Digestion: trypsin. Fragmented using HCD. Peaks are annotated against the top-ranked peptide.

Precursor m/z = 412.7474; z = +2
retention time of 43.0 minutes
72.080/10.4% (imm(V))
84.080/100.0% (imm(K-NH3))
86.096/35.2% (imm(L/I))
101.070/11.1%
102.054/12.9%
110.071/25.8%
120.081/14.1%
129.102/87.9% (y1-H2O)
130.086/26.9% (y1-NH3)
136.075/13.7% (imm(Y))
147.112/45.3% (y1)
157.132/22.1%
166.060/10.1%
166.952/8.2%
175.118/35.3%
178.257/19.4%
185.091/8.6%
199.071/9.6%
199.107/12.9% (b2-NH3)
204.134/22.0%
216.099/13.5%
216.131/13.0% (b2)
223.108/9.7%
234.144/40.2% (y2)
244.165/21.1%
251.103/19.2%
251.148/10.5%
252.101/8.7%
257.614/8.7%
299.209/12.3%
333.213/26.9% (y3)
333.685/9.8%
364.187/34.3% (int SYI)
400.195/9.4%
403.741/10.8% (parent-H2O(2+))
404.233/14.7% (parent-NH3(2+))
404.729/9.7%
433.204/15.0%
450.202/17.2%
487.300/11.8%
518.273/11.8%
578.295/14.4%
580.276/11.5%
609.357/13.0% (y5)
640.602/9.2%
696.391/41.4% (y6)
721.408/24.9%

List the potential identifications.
{"KSYIVSK": "95%"}

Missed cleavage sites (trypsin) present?
The sequence shows 1: after K1.